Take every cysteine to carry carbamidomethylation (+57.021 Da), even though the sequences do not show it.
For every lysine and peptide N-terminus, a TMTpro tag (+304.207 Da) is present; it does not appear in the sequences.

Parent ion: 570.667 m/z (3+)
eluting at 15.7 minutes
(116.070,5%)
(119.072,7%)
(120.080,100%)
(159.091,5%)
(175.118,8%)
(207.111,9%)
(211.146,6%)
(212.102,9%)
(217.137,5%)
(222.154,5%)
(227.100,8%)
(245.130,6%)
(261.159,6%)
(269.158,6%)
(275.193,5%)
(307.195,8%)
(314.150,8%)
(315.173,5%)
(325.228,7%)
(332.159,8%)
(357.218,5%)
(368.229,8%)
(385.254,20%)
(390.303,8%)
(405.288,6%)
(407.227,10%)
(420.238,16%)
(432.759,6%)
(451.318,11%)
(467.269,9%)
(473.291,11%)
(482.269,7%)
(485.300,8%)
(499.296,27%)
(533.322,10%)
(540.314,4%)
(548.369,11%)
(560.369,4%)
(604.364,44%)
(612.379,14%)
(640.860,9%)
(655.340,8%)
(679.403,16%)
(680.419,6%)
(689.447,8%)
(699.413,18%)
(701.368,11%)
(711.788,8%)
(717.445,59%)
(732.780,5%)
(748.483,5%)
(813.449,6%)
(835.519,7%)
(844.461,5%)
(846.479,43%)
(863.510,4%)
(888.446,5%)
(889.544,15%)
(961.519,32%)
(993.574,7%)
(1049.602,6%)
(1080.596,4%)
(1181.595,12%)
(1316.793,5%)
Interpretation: DLALFFSLNPIR 0.99
PTMs: only the fixed ones
Formula: C75[13C]7H129N17[15N]2O20
Intensity explained: 53%
Backbone bonds with an ion: 10 of 11
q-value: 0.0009
Peak labels:
(116.070,5%) unassigned
(119.072,7%) unassigned
(120.080,100%) imm. F
(159.091,5%) unassigned
(175.118,8%) y1
(207.111,9%) unassigned
(211.146,6%) unassigned
(212.102,9%) int. NP
(217.137,5%) unassigned
(222.154,5%) unassigned
(227.100,8%) unassigned
(245.130,6%) unassigned
(261.159,6%) int. LF
(269.158,6%) unassigned
(275.193,5%) unassigned
(307.195,8%) unassigned
(314.150,8%) unassigned
(315.173,5%) unassigned
(325.228,7%) unassigned
(332.159,8%) unassigned
(357.218,5%) unassigned
(368.229,8%) y3-17
(385.254,20%) y3
(390.303,8%) unassigned
(405.288,6%) unassigned
(407.227,10%) unassigned
(420.238,16%) b1
(432.759,6%) unassigned
(451.318,11%) unassigned
(467.269,9%) unassigned
(473.291,11%) unassigned
(482.269,7%) y4-17
(485.300,8%) unassigned
(499.296,27%) y4
(533.322,10%) b2
(540.314,4%) unassigned
(548.369,11%) unassigned
(560.369,4%) unassigned
(604.364,44%) b3
(612.379,14%) y5
(640.860,9%) unassigned
(655.340,8%) unassigned
(679.403,16%) unassigned
(680.419,6%) unassigned
(689.447,8%) a4
(699.413,18%) y6
(701.368,11%) unassigned
(711.788,8%) unassigned
(717.445,59%) b4
(732.780,5%) unassigned
(748.483,5%) unassigned
(813.449,6%) unassigned
(835.519,7%) unassigned
(844.461,5%) unassigned
(846.479,43%) y7
(863.510,4%) unassigned
(888.446,5%) unassigned
(889.544,15%) unassigned
(961.519,32%) unassigned
(993.574,7%) b6-18
(1049.602,6%) unassigned
(1080.596,4%) b7-18
(1181.595,12%) unassigned
(1316.793,5%) unassigned

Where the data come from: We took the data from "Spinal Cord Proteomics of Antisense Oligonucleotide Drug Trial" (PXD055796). Species of origin: Homo sapiens. The sample: run type: fraction series; material: spinal cord tissue; extract: high-pH reversed-phase peptide fraction; fraction: 43. Proteins were proteolysed with trypsin. Which instrument and fragmentation? Orbitrap Astral and HCD.